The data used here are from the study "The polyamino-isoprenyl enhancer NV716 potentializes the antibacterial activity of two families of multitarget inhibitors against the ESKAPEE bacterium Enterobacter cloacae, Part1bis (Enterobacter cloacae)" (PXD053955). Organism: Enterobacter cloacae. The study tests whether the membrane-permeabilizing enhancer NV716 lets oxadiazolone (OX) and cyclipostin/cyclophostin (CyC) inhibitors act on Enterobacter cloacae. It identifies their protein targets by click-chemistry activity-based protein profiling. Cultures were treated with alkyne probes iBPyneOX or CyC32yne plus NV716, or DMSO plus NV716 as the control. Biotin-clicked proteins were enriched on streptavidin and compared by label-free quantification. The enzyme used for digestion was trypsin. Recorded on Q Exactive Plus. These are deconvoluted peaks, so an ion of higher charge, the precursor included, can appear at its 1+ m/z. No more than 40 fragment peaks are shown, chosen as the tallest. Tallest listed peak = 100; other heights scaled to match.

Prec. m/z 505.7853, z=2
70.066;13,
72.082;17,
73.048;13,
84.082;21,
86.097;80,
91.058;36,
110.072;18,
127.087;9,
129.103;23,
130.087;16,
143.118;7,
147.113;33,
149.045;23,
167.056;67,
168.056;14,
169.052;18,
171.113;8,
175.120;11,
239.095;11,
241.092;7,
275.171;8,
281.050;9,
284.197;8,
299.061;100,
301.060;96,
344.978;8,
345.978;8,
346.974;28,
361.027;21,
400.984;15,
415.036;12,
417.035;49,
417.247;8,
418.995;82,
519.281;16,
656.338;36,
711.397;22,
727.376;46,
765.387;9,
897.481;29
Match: LGIAHGDTVK [99%]
Mods: none
Molecular formula: C44H75N13O14
Calculated mass: 1009.5556 Da
Backbone bonds with an ion: 7 of 9
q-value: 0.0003
Observed mass: 1009.556 Da
Peak identities:
Imm-L/I: 86.097
y7: 727.376
y6: 656.338
y1: 147.113
y9: 897.481
y1-18: 129.103
Imm-K-17: 84.082
Imm-H: 110.072
Imm-V: 72.082
y1-17: 130.087
y5: 519.281
b8: 765.387
b3: 284.197
b2: 171.113
a2: 143.118